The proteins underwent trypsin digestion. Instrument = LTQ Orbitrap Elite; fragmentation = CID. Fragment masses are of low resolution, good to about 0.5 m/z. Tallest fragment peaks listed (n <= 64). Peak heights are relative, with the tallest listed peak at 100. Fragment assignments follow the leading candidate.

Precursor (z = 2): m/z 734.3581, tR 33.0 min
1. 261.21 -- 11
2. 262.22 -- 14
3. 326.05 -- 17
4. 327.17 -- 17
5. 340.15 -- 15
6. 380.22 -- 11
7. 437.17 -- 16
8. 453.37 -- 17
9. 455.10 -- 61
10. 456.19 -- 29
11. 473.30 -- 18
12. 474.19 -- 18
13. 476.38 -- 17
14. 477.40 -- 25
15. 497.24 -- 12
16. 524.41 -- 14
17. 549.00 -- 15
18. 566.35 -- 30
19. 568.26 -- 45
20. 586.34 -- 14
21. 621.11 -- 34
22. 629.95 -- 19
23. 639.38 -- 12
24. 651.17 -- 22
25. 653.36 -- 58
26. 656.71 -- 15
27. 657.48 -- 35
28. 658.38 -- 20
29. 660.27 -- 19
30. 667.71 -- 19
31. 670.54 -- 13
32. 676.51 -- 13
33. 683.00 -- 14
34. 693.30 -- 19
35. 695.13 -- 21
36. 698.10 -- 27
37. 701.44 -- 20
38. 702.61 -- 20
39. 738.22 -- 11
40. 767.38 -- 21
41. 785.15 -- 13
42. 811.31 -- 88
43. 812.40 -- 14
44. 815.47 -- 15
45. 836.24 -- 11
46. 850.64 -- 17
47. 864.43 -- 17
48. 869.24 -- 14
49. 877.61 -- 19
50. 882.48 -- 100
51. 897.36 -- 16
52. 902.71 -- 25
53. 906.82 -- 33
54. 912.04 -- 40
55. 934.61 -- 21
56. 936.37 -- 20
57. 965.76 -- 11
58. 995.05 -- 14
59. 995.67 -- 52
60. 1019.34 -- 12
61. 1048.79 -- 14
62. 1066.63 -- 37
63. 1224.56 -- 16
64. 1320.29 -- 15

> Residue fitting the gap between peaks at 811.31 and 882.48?
Gap: 71.17 | Match: alanine (A) | Residue mass: 71.04

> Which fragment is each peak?
882.48: y8; 811.31: y7; 455.10: b6-H2O; 653.36: y5; 995.67: y9; 568.26: b7-H2O; 1066.63: y10; 657.48: b8; 566.35: y4; 658.38: b8 13C; 473.30: b6; 453.37: y3; 1224.56: y12; 815.47: b10; 812.40: y7 13C; 586.34: b7; 639.38: b8-H2O

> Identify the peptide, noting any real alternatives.
DGAGTALASASLYDR
Confidence: almost certain

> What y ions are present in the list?
y3, y4, y5, y7, y8, y9, y10 and y12.

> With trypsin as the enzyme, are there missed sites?
No missed sites.

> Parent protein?
Kelch motif/HYR domain protein (MXAN_6245, Q1CYZ9, Myxococcus xanthus), residues 643 to 657.